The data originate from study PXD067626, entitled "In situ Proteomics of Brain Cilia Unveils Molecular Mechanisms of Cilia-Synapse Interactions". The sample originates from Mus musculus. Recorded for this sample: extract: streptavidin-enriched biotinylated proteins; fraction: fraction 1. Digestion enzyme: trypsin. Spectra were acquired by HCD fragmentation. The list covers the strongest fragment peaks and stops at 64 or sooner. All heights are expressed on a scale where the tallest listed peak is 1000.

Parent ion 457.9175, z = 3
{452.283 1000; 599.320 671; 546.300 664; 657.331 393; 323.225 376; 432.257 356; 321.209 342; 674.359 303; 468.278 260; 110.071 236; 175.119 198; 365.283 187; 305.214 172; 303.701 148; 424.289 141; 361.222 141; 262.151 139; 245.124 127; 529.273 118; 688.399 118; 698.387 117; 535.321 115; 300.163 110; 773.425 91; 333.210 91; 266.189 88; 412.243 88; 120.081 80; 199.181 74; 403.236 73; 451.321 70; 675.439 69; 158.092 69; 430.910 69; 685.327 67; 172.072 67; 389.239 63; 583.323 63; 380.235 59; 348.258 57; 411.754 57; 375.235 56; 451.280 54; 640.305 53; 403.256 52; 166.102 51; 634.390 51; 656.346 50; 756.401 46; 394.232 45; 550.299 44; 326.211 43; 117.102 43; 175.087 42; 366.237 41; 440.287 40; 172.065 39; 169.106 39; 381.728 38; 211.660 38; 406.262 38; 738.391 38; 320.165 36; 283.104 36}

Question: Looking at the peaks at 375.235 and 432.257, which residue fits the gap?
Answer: A gap of 57.022 fits glycine (G), residue mass 57.021.

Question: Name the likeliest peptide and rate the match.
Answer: [TMTpro]-FM[Oxidation]VQNGLSR (confident, 99%)

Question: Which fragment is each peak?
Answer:
- 452.28: b1
- 599.32: b2
- 546.30: y5
- 657.33: y6-17
- 432.26: y4
- 674.36: y6
- 175.12: y1
- 305.21: intact tag
- 424.29: a1
- 262.15: y2
- 245.12: y2-17
- 529.27: y5-17
- 698.39: b3
- 535.32: b2-64
- 773.43: y7
- 120.08: immonium F
- 158.09: y1-17
- 172.07: int. NG
- 375.24: y3
- 634.39: b3-64
- 656.35: y6-18
- 756.40: y7-17

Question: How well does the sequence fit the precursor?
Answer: The m/z calculates to 457.9173, so the error is +0.4 ppm.